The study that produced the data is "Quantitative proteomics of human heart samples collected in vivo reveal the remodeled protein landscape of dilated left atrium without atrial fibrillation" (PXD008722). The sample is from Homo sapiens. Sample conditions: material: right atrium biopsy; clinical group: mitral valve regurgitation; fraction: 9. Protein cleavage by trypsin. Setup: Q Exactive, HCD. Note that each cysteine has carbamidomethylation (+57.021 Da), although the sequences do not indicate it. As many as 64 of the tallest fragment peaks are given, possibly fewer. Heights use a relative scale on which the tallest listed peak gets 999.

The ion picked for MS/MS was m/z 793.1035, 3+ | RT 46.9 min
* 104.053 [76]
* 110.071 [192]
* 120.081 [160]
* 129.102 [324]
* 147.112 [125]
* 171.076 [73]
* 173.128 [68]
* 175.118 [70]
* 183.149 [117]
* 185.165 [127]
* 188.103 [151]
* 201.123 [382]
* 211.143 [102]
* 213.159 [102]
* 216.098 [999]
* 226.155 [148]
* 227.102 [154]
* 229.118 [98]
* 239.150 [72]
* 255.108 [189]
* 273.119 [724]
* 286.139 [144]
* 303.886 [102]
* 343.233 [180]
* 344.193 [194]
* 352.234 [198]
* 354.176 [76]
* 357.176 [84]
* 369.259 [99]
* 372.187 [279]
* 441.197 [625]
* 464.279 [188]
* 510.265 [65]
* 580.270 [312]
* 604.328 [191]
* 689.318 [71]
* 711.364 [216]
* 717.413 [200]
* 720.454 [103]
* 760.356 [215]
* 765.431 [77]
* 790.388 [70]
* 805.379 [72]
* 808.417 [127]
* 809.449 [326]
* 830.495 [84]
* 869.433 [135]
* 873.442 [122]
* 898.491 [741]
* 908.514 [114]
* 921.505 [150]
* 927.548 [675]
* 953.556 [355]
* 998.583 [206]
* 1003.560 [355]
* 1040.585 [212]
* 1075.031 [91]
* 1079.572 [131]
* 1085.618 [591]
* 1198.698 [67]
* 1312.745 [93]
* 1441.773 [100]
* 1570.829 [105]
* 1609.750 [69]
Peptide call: NTGVPLPKEENISAPLISSSPVK (prob. 99%)
Mods: none | Chemical formula: C105H177N27O35 | Calculated mass: 2376.2900 Da | Precursor error: -0.6 ppm | Bond coverage: 15 of 22 | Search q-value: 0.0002 | Protein match: Isoform 4 of FERM domain-containing protein 3 (FRMD3, A2A2Y4-4) | Protein's organism: Homo sapiens
Ion assignments:
129.102	y1-H2O
147.112	y1
173.128	int IS-CO
183.149	int PL-CO
188.103	a2
201.123	int IS
211.143	int PL
216.098	b2
226.155	int PK
255.108	b3-H2O
273.119	b3
343.233	y3
344.193	a4
354.176	b4-H2O
357.176	int ENI
372.187	b4
464.279	y9++
604.328	y6
711.364	int PKEENI
717.413	y7
830.495	y8
898.491	y17++
927.548	y9
998.583	y10
1003.560	y19++
1085.618	y11
1198.698	y12
1312.745	y13
1570.829	y15